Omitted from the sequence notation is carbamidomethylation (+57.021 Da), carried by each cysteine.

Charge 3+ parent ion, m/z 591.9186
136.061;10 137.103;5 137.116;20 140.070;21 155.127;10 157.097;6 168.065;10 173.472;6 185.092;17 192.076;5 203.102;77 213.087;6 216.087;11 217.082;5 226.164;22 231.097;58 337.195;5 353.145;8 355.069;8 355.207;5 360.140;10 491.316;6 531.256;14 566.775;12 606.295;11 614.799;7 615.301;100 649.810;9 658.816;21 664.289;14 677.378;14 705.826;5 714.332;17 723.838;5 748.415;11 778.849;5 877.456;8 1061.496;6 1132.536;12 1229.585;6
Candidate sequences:
1. TEESPAS(+79.97)DEAGEK(+8.01)EAK(+8.01) | 99%
Elemental formula: C55[13C]12H109N14[15N]4O35P
Theoretical neutral mass: 1772.7324 Da
Share of listed intensity explained: 76%
Bond coverage: 10 of 15
From protein: Non-histone chromosomal protein HMG-14 (HMGN1, P05114)
Protein positions: 83-98
Measured neutral mass: 1772.734 Da
Stretches of unproven order: T1-E2, P5-D8, G11-E12
Fragment matches: 137.116 [y1-H2O], 155.127 [y1], 157.097 [int SP-CO], 185.092 [int SP], 203.102 [a2], 213.087 [b2-H2O], 217.082 [int ES], 226.164 [y2], 231.097 [b2], 337.195 [y3-H2O], 355.207 [y3], 360.140 [b3], 491.316 [y4], 531.256 [y10-H3PO4^2+], 566.775 [y11-H3PO4^2+], 615.301 [y12-H3PO4^2+], 658.816 [y13-H3PO4^2+], 664.289 [y12^2+], 677.378 [y6], 748.415 [y7], 877.456 [y8], 1061.496 [y10-H3PO4], 1132.536 [y11-H3PO4], 1229.585 [y12-H3PO4]

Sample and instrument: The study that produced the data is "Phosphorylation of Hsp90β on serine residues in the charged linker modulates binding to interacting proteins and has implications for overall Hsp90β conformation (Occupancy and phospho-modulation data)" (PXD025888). Sample from Homo sapiens. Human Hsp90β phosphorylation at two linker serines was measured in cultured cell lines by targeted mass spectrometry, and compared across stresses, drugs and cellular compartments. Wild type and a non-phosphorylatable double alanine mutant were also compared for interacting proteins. Mass spectrometer: Orbitrap Fusion.